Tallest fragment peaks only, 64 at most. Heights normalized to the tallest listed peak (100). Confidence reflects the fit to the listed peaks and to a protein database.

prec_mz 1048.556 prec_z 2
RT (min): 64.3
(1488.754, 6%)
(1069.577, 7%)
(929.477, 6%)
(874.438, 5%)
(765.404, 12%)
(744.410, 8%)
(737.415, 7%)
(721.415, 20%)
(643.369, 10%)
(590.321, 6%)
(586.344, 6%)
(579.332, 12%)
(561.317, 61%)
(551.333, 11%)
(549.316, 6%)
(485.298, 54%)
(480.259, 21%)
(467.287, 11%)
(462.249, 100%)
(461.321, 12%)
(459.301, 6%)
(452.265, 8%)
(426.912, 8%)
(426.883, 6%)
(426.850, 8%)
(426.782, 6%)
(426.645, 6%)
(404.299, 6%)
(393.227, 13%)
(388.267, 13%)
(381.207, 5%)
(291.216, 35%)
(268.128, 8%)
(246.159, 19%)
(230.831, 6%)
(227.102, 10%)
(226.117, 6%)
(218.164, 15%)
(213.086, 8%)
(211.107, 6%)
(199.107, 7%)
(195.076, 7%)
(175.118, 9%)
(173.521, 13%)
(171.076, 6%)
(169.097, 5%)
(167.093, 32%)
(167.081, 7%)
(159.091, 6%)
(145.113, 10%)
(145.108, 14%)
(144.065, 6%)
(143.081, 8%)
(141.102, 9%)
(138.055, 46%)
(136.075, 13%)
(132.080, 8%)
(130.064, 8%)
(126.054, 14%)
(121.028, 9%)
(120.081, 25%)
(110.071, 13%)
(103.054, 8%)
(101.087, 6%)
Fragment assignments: b3-H2O at 462.25 | b4-H2O at 561.32 | y2 at 485.30 | y1 at 291.22 | imm(F) at 120.08 | b3 at 480.26 | b1 at 246.16 | a1 at 218.16 | imm(Y) at 136.08 | imm(H) at 110.07 | b2 at 393.23 | b5 at 765.40 | b4 at 579.33 | a4 at 551.33 | y2-H2O at 467.29 | int PE at 227.10 | y4 at 643.37 | a3 at 452.27 | y5 at 744.41 | int PE-CO at 199.11 | a5 at 737.42 | y8 at 1069.58 | imm(W) at 159.09 | y3 at 586.34
Matches:
#1 (+144.10)-TFSVWYVPEVTGTH(+57.02)K(+144.10), probable
Modifications: an iTRAQ 4-plex tag on the N-terminus, carbamidomethylation on H14 and an iTRAQ 4-plex tag on K15
Formula: C93[13C]6H146N22[15N]2O26
Intensity explained: 56%
Backbone bonds with an ion: 11 of 14
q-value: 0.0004
Species: Homo sapiens
Order not fixed by the main ion series: Y6-V7, P8-V10

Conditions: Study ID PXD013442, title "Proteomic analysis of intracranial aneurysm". Derived from Homo sapiens. The sample: material: brain vessel tissue; groups in itraq mix: control and three intracranial aneurysm subgroups (pooled). Protein digestion was performed with trypsin. These are HCD spectra acquired on LTQ Orbitrap.